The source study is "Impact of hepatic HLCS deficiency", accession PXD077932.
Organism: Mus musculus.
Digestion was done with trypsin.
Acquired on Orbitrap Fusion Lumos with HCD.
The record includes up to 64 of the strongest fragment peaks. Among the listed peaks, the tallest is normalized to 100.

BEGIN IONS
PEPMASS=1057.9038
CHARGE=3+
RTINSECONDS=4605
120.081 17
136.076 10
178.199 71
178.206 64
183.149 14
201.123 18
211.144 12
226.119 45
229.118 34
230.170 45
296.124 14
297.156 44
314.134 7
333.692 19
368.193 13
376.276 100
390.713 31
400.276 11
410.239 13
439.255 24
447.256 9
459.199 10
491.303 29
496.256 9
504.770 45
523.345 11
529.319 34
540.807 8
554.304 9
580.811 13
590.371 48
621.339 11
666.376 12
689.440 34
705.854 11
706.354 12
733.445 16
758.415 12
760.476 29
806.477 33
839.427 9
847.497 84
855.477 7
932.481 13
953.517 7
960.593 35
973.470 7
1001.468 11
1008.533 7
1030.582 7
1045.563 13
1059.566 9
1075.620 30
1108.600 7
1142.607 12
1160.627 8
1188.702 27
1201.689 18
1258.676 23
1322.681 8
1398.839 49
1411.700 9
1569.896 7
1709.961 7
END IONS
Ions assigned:
  376.28 y1
  491.30 y2
  590.37 y3
  689.44 y4
  760.48 y5
  960.59 y7
  1075.62 y8
  1188.70 y9
  1398.84 y11
  1569.90 y13
  229.12 b2
  1709.96 y15-CH4SO
  201.12 a2
  183.15 internal PL-CO
  211.14 internal PL
  226.12 internal PQ
  297.16 internal APQ
  368.19 internal APQA
  410.24 internal PQAL
  439.26 internal PLLD
  120.08 immonium F
  230.17 cleaved tag
Candidate: VEAPQALSENVLFGM[Oxidation]GNPLLDISAVVDK[TMT6plex]
Confidence: 85%
Chemical formula: C138[13C]4H232N33[15N]O45S
Monoisotopic mass: 3170.6736 Da
Intensity explained: 48%
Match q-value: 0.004
Precursor neutral mass: 3170.690 Da
Stretches of unproven order: V1-E2, A3-M15, G16-N17, P18-L19, I22-S23